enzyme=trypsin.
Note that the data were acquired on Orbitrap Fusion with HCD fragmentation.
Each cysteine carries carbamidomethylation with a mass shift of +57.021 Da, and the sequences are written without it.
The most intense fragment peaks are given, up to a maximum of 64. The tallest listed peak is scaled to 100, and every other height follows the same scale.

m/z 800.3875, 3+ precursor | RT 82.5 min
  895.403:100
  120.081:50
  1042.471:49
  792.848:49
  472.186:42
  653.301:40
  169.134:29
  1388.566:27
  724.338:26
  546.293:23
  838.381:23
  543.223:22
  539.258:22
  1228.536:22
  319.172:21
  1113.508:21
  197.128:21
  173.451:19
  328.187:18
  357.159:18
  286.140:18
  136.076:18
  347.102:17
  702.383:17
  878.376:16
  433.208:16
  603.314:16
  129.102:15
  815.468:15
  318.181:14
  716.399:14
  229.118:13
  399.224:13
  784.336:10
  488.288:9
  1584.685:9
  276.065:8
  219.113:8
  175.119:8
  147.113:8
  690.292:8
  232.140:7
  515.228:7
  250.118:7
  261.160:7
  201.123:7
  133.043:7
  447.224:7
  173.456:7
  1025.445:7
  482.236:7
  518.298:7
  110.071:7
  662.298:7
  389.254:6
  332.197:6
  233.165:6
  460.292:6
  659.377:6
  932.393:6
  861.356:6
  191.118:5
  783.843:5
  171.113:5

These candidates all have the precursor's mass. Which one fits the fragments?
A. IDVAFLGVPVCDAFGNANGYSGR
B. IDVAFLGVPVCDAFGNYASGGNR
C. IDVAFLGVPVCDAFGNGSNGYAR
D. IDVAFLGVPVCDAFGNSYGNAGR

A. Match counts for b and y ions: 22 for A, 17 for B, 17 for C and 18 for D.

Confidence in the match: high
Ion assignments:
175.12,y1
232.14,y2
319.17,y3
482.24,y4
539.26,y5
653.30,y6
724.34,y7
838.38,y8
895.40,y9
1042.47,y10
1113.51,y11
1228.54,y12
1388.57,y13
1584.69,y15
792.85,y15^2
229.12,b2
328.19,b3
399.22,b4
546.29,b5
659.38,b6
716.40,b7
815.47,b8
878.38,y9-NH3
1025.45,y10-NH3
783.84,y15-H2O^2
784.34,y15-NH3^2
201.12,a2
518.30,a5
169.13,internal-VP-CO
171.11,internal-VA
191.12,internal-AF-CO
197.13,internal-VP
219.11,internal-AF
233.17,internal-FL-CO
261.16,internal-FL
276.07,internal-CD
286.14,internal-DVA
318.18,internal-VAF
332.20,internal-AFL
347.10,internal-CDA
357.16,internal-PVC
433.21,internal-DVAF
472.19,internal-PVCD
543.22,internal-PVCDA
690.29,internal-PVCDAF
120.08,F immonium
133.04,C(cam) immonium
136.08,Y immonium